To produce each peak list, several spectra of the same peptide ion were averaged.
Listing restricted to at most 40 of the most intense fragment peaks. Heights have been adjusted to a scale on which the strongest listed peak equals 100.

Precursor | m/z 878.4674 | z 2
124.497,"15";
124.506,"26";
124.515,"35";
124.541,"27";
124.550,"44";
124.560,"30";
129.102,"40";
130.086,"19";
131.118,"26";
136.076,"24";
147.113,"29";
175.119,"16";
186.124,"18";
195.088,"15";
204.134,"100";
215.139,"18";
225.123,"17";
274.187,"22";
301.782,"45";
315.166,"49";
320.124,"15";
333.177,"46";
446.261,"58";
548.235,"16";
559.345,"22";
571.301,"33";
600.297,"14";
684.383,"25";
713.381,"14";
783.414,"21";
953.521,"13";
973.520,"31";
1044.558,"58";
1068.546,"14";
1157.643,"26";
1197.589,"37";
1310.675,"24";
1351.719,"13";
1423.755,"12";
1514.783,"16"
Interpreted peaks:
y1 +K 147.113
y2 +G 204.134
y3 +E 333.177
y4 +L 446.261
y5 +I 559.345
y9 973.520
y10 +A 1044.558
y11 +I 1157.643
y13 +GH 1351.719
y14 +Y 1514.783
b7 783.414
b9 +GI 953.521
b10 +D 1068.546
b11 +E 1197.589
b12 +I 1310.675
b13 +L 1423.755
y1-18 129.102
y1-17 130.086
y2-18 186.124
y3-18 315.166
b2-17 225.123
int GH 195.088
Imm-Y 136.076
Possible peptides:
1) LQYGHIAGIDEILEGK (99%)
Modifications: none | Theoretical neutral mass: 1754.9203 Da | From protein: Periplasmic oligopeptide-binding protein OppA (oppA, P23843) | Location: 139-154 | Organism: Escherichia coli

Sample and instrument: Sample from Escherichia coli. Ion dissociation was performed by HCD.